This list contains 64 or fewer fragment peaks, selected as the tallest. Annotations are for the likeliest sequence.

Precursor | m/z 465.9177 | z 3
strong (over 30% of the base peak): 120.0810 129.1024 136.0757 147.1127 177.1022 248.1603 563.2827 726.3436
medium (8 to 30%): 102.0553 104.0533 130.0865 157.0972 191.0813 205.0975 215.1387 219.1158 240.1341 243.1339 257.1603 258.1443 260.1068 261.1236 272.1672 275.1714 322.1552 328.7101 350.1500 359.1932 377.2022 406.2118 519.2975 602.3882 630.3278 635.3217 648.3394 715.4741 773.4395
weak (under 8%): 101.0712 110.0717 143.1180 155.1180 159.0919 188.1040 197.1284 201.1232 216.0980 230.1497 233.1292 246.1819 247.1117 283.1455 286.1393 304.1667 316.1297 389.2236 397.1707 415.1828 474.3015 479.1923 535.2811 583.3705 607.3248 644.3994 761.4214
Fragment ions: y1-H2O = 129.1024, imm. Y = 136.0757, y1 = 147.1127, y2-NH3 = 258.1443, y3 = 406.2118, b5 = 635.3217, y4 = 519.2975, y5 = 648.3394, y1-NH3 = 130.0865, y2 = 275.1714, y2-H2O = 257.1603, a2 = 219.1158, y5-H2O = 630.3278, imm. M = 104.0533, imm. E = 102.0553, y6 = 761.4214, b3++ = 188.1040, imm. Q = 101.0712, b2 = 247.1117, a5 = 607.3248
Best hit: M(ox)VKPYLELMQK
Chance of being right: 99%
Modified residues: oxidation on M1
Calculated monoisotopic mass: 1394.7302 Da
Intensity explained: 40%
Backbone bonds with an ion: 8 of 10
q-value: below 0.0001
Protein: D-3-phosphoglycerate dehydrogenase (serA, A0AAI8MLS1)
Location: 326-336
Organism: Helicobacter cinaedi
Observed mass: 1394.731 Da

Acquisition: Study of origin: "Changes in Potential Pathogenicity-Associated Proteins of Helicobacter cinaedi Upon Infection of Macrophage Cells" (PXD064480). Source species: Helicobacter cinaedi CCUG 18818 = ATCC BAA-847. Conditions of this sample: strain: ATCC BAA-847. Proteolysis: trypsin. Spectra from Q Exactive HF.